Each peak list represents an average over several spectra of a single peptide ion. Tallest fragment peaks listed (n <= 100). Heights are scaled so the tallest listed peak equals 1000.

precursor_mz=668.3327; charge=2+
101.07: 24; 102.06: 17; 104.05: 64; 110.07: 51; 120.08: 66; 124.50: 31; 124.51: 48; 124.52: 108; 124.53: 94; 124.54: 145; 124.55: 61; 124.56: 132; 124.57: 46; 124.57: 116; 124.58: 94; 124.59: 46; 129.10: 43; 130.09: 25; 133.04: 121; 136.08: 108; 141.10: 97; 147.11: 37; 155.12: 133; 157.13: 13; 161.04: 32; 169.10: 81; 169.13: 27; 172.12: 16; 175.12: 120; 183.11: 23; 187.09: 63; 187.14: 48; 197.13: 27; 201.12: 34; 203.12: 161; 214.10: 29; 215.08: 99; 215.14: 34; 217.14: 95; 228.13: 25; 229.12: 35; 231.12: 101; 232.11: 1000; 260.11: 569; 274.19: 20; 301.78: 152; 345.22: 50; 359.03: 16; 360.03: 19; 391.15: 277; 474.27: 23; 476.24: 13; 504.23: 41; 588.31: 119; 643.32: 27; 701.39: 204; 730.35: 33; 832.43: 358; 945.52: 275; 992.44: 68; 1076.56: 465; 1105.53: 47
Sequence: C[Carbamidomethyl]VMLMLNEAVR (secure, 99%)
Modified residues: carbamidomethylation on C1; Formula: C55H98N16O16S3; Matched intensity: 62%; Cleavages seen: 9 of 10; Species: Escherichia coli
Labelled peaks:
y1: 175.12
y2: 274.19
y3: 345.22
y4: 474.27
y5: 588.31
y6: 701.39
y7: 832.43
y8: 945.52
y9: 1076.56
b2: 260.11
b3: 391.15
b4: 504.23
b6-18: 730.35
a1: 133.04
a2: 232.11
a4: 476.24
int. VM-28: 203.12
int. LN: 228.13
int. VM: 231.12
immonium E: 102.06
immonium M: 104.05

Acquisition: Organism(s): Escherichia coli. Fragmentation | HCD.